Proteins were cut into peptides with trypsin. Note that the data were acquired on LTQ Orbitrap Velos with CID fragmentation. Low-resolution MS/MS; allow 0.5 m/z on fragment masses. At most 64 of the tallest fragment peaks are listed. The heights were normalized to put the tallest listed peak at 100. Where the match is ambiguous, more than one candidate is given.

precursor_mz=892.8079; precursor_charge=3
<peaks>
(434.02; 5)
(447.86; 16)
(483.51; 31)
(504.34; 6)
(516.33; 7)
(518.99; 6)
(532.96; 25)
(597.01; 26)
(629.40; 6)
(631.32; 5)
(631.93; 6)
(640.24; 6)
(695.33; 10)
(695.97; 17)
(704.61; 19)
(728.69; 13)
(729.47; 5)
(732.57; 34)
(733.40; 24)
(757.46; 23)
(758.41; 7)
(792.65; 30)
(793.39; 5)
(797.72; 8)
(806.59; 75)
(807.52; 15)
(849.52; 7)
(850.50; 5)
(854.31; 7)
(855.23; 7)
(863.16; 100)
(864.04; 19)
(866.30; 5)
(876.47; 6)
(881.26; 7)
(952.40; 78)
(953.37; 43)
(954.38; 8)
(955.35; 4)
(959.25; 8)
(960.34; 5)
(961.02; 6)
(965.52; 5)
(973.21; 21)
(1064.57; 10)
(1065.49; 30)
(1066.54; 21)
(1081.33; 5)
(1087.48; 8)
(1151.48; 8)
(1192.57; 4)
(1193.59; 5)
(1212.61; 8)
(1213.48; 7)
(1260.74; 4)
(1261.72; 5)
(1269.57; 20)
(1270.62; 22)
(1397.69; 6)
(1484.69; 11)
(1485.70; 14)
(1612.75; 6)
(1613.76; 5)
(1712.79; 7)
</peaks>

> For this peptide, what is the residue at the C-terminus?
Lysine, written K.

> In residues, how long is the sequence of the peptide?
A total of 19 residues.

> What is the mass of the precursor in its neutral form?
In daltons, 2675.402, from (m/z − 1.00728) × 3.

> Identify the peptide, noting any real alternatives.
* (+229.16)-SAQLQHAVQSQGFIGYC(+125.05)QK(+229.16), secure

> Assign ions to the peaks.
447.86 = b_6 2+ | 483.51 = b_7 2+ | 504.34 = y_2 | 516.33 = b_3 | 532.96 = b_8 2+ | 597.01 = b_9 2+ | 629.40 = b_4 | 631.32 = b_10-H2O 2+ | 640.24 = b_10 2+ | 695.33 = b_11-H2O 2+ | 704.61 = b_11 2+ | 732.57 = b_12 2+ or y_3 | 757.46 = b_5 | 758.41 = b_5 13C | 806.59 = b_13 2+ | 863.16 = b_14 2+ | 876.47 = b_6-H2O | 952.40 = y_5 | 953.37 = y_5 13C | 965.52 = b_7 | 973.21 = b_16 2+ | 1064.57 = b_8 | 1065.49 = y_6 | 1066.54 = y_6 13C | 1087.48 = b_17 2+ | 1151.48 = b_18 2+ | 1192.57 = b_9 | 1212.61 = y_7 | 1213.48 = y_7 13C | 1261.72 = b_10-H2O | 1269.57 = y_8 | 1397.69 = y_9 | 1484.69 = y_10 | 1612.75 = y_11 | 1613.76 = y_11 13C

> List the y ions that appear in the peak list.
y2, y5, y6, y7, y8, y9, y10 and y11.

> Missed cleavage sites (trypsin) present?
None present.

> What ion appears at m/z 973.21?
Identity of m/z 973.21: b_16 2+ - the first 16 residues (SAQLQHAVQSQGFIGY), charge 2+.

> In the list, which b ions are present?
b3, b4, b5, b6, b7, b8, b9, b10, b11, b13, b14, b16, b17 and b18.